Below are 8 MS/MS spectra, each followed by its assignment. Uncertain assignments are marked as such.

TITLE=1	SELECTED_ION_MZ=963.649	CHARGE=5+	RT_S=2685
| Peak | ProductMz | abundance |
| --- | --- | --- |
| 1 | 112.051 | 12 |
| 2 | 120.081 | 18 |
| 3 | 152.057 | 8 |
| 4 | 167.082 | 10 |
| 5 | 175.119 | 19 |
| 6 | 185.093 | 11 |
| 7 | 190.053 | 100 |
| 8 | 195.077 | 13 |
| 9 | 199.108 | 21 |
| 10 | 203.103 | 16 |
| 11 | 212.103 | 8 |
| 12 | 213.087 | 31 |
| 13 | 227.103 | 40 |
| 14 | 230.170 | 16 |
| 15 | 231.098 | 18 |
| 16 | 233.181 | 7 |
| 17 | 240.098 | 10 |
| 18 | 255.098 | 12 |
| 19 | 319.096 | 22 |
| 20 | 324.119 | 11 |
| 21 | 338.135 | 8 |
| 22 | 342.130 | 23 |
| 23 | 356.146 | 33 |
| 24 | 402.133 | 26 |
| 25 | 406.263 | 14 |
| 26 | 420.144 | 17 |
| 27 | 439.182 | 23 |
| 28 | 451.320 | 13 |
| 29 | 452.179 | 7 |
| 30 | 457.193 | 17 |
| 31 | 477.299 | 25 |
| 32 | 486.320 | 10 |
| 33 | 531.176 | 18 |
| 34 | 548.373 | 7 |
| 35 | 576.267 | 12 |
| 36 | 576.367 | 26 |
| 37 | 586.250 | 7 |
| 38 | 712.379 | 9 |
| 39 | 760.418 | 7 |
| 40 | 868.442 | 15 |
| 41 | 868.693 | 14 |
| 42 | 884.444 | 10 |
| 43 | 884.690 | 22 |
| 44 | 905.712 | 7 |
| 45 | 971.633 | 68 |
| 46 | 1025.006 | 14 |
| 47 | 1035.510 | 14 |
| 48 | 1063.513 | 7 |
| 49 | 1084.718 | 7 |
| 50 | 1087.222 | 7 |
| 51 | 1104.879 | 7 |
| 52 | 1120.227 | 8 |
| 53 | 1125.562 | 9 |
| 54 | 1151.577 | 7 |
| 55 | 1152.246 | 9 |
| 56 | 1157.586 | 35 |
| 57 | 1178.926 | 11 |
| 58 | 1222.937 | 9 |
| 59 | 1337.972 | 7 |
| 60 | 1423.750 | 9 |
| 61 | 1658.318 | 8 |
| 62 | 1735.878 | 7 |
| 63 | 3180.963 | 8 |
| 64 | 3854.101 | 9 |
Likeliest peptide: [Acetyl]-M[Oxidation]ETEQPEETFPNTETNGEFGK[TMTpro]RPAEDM[Oxidation]EEEQAFK[TMTpro]R (60%)
Measured neutral mass: 4813.209 Da
Fragment assignments:
- immonium F, 120.081
- y(1), 175.119
- b(1), 190.053
- b(2)-64, 255.098
- b(2), 319.096
- b(3)-64, 356.146
- b(3)-18, 402.133
- b(3), 420.144
- internal PEET, 457.193
- y(5)(2+), 477.299
- b(4)-18, 531.176
- y(25)(3+), 1178.926
- y(9)-64, 1423.750

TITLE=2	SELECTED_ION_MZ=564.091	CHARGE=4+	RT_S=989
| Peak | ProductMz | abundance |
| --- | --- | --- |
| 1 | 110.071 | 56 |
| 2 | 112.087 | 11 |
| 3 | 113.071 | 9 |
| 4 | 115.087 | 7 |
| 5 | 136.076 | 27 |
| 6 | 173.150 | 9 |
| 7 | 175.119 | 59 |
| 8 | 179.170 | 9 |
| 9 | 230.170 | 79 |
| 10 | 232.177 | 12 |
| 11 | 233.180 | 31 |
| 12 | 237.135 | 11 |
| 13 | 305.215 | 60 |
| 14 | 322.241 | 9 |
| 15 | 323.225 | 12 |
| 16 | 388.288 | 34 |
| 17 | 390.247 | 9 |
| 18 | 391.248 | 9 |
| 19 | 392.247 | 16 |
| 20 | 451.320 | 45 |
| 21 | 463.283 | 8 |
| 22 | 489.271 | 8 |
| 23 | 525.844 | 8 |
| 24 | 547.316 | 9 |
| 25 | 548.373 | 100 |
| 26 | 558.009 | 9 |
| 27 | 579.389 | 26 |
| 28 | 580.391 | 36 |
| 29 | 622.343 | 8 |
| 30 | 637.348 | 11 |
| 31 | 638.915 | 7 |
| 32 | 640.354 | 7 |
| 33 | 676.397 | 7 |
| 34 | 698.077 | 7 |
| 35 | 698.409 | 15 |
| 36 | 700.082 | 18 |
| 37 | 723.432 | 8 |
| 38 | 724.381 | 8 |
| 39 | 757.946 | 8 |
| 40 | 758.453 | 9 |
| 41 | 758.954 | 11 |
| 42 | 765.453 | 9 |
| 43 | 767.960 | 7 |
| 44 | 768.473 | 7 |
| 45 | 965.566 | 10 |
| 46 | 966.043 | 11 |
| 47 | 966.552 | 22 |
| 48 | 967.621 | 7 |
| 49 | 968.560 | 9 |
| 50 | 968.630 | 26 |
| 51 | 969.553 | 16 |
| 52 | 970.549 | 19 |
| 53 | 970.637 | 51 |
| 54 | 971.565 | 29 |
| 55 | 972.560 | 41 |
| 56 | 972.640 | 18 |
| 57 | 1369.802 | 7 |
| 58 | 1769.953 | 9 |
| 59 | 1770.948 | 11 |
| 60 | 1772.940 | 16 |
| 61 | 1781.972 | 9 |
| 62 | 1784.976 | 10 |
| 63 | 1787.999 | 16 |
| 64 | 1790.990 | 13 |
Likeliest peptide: [TMTpro]-STSGSPRPAGAK[TMTpro]PK[TMTpro] (90%)
Modified residues: a TMTpro tag on the N-terminus, a TMTpro tag on K12 and a TMTpro tag on K14
Elemental formula: C80[13C]21H172N22[15N]6O28
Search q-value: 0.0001
Measured neutral mass: 2252.335 Da
Fragment assignments:
- immonium R-17, 112.087
- tag ion, 305.215
- b(1), 392.247
- y(1), 451.320
- b(7)(2+), 489.271
- y(2), 548.373
- b(4), 637.348
- y(7)(2+), 638.915
- b(5), 724.381

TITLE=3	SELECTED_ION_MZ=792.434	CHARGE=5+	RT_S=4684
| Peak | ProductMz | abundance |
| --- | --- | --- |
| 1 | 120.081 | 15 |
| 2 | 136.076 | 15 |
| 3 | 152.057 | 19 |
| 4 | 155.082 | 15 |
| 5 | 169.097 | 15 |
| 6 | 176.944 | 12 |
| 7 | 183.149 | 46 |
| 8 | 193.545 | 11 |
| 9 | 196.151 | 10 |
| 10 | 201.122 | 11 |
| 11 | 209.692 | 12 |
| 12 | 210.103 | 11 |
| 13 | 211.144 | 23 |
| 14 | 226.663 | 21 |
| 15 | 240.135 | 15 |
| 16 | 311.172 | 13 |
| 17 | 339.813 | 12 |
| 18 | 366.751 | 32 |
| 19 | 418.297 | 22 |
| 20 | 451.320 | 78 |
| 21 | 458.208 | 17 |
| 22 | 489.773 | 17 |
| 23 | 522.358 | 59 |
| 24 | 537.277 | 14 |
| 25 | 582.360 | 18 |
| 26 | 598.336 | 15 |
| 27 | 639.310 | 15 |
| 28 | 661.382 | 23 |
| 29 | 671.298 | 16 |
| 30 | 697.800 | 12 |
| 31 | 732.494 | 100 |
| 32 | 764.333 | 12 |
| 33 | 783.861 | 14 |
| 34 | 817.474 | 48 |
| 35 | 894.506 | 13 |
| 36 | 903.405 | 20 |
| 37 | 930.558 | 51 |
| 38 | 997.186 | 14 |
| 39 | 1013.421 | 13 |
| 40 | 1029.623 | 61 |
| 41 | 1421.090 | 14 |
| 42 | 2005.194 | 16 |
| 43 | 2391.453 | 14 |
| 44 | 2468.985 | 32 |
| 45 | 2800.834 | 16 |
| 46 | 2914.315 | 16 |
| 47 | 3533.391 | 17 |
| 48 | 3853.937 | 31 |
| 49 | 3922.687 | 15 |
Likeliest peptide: [TMTpro]-IQDVGLVPMGGVM[Oxidation]SGAVPAAAAQEAVEEDIPIAK[TMTpro] (45%); [TMTpro]-IQDVGLVPM[Oxidation]GGVMSGAVPAAAAQEAVEEDIPIAK[TMTpro] (40%)
Measured neutral mass: 3957.134 Da
Fragment assignments (best match):
- internal PA, 169.097
- internal IP-28, 183.149
- internal IP, 211.144
- internal PAA, 240.135
- internal PAAA, 311.172
- y(4)(2+), 366.751
- b(1), 418.297
- y(1), 451.320
- y(2), 522.358
- b(3), 661.382
- y(4), 732.494
- b(5), 817.474
- b(6), 930.558
- b(7), 1029.623

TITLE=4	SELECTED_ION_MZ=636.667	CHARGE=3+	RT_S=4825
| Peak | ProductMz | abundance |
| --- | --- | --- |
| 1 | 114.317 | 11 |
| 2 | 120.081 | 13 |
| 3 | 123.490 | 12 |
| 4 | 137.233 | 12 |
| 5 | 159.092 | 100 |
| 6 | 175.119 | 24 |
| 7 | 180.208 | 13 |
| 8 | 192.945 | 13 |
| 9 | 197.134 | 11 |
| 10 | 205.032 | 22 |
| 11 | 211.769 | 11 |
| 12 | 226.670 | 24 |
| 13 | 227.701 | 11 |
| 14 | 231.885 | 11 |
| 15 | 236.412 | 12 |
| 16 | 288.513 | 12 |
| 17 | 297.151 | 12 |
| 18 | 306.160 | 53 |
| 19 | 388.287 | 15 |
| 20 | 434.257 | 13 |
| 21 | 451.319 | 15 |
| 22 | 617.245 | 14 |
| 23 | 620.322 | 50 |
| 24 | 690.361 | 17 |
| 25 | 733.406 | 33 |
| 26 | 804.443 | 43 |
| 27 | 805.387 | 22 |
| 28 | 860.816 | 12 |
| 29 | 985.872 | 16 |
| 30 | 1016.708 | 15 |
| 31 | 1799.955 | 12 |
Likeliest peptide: [TMTpro]-DAELAWIDGVLDMR (99%)
Modified residues: a TMTpro tag on the N-terminus
Elemental formula: C78[13C]7H135N19[15N]2O26S
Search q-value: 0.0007
Measured neutral mass: 1906.979 Da
Fragment assignments:
- immonium W, 159.092
- y(1), 175.119
- y(2), 306.160
- b(3), 620.322
- y(6), 690.361
- b(4), 733.406
- b(5), 804.443
- y(7), 805.387

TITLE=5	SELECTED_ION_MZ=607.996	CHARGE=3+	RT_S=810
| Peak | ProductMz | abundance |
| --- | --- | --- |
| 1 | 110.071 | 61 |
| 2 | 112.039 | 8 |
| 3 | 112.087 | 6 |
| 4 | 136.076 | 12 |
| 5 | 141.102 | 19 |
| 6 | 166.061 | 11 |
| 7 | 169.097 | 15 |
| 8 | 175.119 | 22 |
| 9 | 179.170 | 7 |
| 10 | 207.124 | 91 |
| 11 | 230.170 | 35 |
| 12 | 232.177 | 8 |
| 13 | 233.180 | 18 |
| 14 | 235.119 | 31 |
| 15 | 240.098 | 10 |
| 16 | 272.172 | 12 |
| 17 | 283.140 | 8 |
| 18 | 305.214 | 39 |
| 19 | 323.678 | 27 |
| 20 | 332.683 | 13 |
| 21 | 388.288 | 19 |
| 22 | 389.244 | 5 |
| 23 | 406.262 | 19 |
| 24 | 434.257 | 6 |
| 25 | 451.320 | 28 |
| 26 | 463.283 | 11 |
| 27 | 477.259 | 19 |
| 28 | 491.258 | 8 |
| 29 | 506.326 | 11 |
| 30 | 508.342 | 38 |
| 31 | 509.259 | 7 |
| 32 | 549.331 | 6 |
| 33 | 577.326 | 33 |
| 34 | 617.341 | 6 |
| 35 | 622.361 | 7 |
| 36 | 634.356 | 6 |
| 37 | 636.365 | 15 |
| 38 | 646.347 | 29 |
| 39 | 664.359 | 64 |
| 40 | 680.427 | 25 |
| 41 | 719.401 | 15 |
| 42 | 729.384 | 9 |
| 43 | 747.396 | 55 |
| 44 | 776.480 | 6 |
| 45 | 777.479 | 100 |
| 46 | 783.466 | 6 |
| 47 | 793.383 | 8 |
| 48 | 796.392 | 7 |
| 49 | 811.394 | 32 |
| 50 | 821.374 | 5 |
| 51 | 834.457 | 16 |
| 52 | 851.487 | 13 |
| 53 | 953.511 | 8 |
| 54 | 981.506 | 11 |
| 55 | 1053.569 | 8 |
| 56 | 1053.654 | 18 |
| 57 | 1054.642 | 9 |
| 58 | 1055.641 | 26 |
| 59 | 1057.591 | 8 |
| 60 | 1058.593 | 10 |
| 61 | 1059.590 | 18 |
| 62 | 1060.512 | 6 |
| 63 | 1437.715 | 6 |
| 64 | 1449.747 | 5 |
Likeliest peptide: [TMTpro]-TGNSM[Oxidation]PHPATGK[TMTpro] (99%)
Modified residues: a TMTpro tag on the N-terminus, oxidation on M5 and a TMTpro tag on K12
Elemental formula: C65[13C]14H130N18[15N]4O24S
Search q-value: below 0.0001
Measured neutral mass: 1820.966 Da
Fragment assignments:
- immonium H, 110.071
- tag ion, 305.214
- y(5)(2+), 389.244
- b(1), 406.262
- y(1), 451.320
- b(2), 463.283
- y(2), 508.342
- a(3), 549.331
- b(3), 577.326
- a(4), 636.365
- b(4)-18, 646.347
- b(4), 664.359
- y(4), 680.427
- b(5)-64, 747.396
- y(5), 777.479
- b(5)-18, 793.383
- b(5), 811.394
- b(7)-64, 981.506

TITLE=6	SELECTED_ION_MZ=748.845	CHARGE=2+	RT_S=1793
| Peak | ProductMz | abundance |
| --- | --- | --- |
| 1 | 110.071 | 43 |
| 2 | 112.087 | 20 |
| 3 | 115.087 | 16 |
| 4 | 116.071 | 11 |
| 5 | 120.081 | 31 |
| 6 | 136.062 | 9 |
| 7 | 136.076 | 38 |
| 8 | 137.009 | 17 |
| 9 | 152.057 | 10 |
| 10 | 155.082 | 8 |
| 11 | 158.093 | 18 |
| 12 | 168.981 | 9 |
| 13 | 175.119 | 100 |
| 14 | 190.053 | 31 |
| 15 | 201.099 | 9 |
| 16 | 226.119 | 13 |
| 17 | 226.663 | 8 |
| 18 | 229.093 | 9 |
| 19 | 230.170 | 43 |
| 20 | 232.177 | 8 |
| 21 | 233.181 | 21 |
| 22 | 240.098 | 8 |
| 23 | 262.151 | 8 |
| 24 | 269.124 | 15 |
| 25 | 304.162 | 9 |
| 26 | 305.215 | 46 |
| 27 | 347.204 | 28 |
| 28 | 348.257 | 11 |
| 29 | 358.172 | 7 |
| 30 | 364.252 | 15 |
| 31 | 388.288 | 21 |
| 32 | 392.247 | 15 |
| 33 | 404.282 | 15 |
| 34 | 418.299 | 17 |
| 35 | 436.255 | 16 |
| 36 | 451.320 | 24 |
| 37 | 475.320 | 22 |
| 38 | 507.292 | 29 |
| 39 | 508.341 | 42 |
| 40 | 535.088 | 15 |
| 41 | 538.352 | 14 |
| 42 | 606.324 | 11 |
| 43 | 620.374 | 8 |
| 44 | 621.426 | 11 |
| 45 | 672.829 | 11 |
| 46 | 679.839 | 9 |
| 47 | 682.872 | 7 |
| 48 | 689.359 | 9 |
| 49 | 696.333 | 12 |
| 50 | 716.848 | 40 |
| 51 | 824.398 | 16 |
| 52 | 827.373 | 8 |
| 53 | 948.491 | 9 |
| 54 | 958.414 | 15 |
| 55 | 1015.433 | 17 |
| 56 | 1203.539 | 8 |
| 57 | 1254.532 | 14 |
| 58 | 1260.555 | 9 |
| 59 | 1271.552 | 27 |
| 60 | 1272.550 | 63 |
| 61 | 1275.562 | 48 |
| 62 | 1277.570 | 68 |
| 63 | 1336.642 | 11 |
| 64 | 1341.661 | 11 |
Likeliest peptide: [TMTpro]-SM[Oxidation]MMSYAAER (90%); [TMTpro]-SMM[Oxidation]MSYAAER (5%)
Modified residues: a TMTpro tag on the N-terminus and oxidation on M2
Elemental formula: C55[13C]7H102N14[15N]2O20S3
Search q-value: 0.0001
Measured neutral mass: 1495.675 Da
Fragment assignments (best match):
- immonium R-17, 112.087
- immonium Y, 136.076
- y(1)-17, 158.093
- y(1), 175.119
- y(2), 304.162
- tag ion, 305.215
- y(3)-17, 358.172
- a(1), 364.252
- b(1), 392.247
- b(3)-64, 606.324
- y(6), 696.333
- parent-64(2+), 716.848
- b(5)-64, 824.398
- y(7), 827.373
- y(8), 958.414

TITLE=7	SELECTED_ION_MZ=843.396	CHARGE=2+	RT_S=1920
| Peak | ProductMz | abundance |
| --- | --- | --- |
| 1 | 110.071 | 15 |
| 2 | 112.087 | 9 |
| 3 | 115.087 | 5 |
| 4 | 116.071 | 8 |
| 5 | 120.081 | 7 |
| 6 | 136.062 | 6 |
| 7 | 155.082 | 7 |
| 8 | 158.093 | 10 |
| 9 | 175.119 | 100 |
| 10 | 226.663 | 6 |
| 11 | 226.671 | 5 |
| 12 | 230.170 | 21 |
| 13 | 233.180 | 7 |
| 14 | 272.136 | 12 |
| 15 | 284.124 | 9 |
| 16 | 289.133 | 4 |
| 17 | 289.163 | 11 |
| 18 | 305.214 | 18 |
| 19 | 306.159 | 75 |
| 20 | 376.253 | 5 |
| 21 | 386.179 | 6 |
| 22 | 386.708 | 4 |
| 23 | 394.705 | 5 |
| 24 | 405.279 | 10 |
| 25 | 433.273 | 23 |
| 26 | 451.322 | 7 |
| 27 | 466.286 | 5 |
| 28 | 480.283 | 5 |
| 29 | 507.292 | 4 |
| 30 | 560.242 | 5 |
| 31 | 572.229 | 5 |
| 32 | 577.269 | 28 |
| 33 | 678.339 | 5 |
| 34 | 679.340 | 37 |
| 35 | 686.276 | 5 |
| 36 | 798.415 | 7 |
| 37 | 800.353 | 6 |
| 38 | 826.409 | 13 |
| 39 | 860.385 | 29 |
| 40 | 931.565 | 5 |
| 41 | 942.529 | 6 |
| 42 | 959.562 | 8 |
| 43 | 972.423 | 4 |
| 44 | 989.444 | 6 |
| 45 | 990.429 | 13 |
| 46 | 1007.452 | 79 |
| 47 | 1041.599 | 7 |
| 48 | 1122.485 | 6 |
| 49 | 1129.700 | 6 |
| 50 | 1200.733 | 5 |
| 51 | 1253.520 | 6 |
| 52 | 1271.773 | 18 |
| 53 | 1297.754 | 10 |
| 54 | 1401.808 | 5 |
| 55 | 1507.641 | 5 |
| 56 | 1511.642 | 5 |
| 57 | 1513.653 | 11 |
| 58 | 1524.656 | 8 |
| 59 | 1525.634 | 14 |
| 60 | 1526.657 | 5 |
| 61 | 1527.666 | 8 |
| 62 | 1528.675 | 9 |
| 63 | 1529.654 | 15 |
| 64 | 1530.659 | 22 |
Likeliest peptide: [TMTpro]-QMDFPGESSNNR (99%)
Modified residues: a TMTpro tag on the N-terminus
Elemental formula: C63[13C]7H109N19[15N]2O25S
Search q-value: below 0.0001
Measured neutral mass: 1684.777 Da
Fragment assignments:
- immonium R-17, 112.087
- immonium F, 120.081
- internal PG, 155.082
- y(1)-17, 158.093
- y(1), 175.119
- y(2)-17, 272.136
- internal PGE, 284.124
- y(2), 289.163
- tag ion, 305.214
- y(3)-17, 386.179
- a(1), 405.279
- b(1), 433.273
- y(5)-17, 560.242
- internal PGESSN, 572.229
- y(5), 577.269
- b(3), 679.340
- a(4), 798.415
- b(4), 826.409
- y(8), 860.385
- y(9)-18, 989.444
- y(9)-17, 990.429
- y(9), 1007.452
- y(10), 1122.485
- y(11), 1253.520

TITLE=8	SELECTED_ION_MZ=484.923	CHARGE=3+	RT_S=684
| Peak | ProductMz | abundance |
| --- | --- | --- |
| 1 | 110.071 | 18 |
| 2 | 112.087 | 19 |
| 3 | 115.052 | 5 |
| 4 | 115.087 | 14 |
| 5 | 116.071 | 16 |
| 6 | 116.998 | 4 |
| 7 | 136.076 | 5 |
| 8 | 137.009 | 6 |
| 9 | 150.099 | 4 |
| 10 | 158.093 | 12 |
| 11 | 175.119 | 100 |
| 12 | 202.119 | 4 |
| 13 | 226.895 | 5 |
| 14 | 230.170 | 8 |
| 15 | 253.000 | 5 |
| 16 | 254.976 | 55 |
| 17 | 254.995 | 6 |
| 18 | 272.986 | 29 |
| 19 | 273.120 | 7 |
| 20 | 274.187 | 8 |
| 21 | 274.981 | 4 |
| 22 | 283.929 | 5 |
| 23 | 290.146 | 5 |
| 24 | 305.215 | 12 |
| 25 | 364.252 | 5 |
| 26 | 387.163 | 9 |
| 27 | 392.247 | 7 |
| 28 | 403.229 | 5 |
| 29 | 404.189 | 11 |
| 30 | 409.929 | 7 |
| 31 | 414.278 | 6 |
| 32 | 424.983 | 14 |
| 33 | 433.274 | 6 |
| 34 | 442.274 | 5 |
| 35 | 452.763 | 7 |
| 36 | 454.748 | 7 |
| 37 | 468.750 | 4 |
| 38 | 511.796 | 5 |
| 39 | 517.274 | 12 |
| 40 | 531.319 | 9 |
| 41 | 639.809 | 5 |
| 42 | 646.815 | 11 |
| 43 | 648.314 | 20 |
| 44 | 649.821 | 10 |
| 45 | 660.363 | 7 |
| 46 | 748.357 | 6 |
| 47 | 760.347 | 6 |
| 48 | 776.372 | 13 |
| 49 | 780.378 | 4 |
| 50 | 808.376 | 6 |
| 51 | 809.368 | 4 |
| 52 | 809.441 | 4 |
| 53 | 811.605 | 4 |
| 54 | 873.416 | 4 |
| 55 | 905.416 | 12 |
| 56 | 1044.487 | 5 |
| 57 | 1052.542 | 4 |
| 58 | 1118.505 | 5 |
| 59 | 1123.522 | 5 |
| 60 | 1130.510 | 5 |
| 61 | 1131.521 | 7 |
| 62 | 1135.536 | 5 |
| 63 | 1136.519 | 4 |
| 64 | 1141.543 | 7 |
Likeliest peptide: [TMTpro]-SREQMINDR (99%)
Modified residues: a TMTpro tag on the N-terminus
Elemental formula: C52[13C]7H102N18[15N]2O20S
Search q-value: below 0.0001
Measured neutral mass: 1451.747 Da
Fragment assignments:
- immonium R-17, 112.087
- y(1)-17, 158.093
- y(1), 175.119
- y(2)-17, 273.120
- y(2), 290.146
- tag ion, 305.215
- a(1), 364.252
- y(3)-17, 387.163
- b(1), 392.247
- b(4)(2+), 403.229
- y(3), 404.189
- b(5)(2+), 468.750
- y(4), 517.274
- b(2)-17, 531.319
- y(5), 648.314
- b(3)-17, 660.363
- y(6), 776.372
- y(7), 905.416
- y(8)-17, 1044.487

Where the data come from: The specimen is from Homo sapiens. Sample details: strain: LNCaP; material: nuclear lysate. Proteins were cut into peptides with trypsin. Fragment spectra were generated by HCD and measured on Orbitrap Exploris 480.